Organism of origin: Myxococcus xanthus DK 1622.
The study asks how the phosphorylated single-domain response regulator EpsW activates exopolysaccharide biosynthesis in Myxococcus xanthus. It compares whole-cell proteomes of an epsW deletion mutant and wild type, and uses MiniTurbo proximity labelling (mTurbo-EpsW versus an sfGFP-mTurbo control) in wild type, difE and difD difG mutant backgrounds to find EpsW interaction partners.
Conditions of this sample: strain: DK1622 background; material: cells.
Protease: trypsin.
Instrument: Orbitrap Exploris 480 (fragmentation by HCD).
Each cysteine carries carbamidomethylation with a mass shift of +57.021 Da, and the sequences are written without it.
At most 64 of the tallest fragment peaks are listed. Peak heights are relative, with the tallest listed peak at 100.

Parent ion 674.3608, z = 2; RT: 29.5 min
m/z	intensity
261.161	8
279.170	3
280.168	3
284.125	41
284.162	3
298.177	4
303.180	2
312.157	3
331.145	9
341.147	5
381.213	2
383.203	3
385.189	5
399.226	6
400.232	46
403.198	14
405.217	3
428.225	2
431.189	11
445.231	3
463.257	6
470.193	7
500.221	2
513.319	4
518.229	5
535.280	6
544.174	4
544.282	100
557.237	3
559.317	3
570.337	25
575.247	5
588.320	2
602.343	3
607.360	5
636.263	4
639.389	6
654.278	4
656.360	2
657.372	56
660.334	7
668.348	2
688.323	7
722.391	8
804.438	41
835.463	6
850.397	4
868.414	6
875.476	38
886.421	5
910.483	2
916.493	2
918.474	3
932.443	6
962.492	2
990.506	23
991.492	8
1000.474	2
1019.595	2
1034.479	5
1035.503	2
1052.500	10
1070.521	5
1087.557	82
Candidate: FIPDAFSGIPGAR
Confidence: fairly high, 90%
Also possible: none close
Calculated monoisotopic mass: 1346.6983 Da
Matched intensity: 70%
Backbone bonds with an ion: 9 of 12
Neutral mass: 1346.707 Da
Residues the ladder does not order: F1-I2, G11-R13
Fragment annotation: y3 at 303.180, y4 at 400.232, y5 at 513.319, y6 at 570.337, y7 at 657.372, y8 at 804.438, y9 at 875.476, y10 at 990.506, y11 at 1087.557, b2 at 261.161, b5 at 544.282, y4-NH3 at 383.203, y11-NH3 at 1070.521, y11-H2O^2 at 535.280, internal-PDA at 284.125, internal-FSGI at 405.217, internal-PDAFS at 518.229, internal-PDAFSG at 575.247
Likely interfering peptide: CAVINAGDGTHEHPSQALLDAFTLR [z=4] - b3 at 331.145, y5 at 607.360, y6 at 722.391, y9 at 1019.595